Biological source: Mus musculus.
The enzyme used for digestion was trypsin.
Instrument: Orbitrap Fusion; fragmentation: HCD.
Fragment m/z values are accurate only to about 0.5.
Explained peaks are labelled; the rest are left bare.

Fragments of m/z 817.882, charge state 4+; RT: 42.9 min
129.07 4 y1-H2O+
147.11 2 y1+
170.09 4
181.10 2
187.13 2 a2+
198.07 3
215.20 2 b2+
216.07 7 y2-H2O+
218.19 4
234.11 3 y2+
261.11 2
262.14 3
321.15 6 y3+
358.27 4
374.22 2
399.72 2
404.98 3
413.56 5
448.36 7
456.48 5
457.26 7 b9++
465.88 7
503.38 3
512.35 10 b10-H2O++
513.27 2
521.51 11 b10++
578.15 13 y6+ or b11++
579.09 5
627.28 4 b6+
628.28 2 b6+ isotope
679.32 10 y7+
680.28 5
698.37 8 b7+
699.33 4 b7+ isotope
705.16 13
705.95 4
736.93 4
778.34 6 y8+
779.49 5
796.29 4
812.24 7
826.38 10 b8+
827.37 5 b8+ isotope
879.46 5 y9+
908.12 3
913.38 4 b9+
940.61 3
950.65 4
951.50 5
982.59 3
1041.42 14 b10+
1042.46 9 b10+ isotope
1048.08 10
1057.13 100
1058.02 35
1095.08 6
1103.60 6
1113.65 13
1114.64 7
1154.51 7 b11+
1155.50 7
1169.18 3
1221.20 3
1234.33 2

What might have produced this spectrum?
* LTFHGAAQSQLPDDCATEDSKCATVTSAVSSK (0.99)

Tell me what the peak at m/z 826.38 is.
m/z 826.38 is labelled b8+, which refers to the first 8 residues (LTFHGAAQ), charge 1+.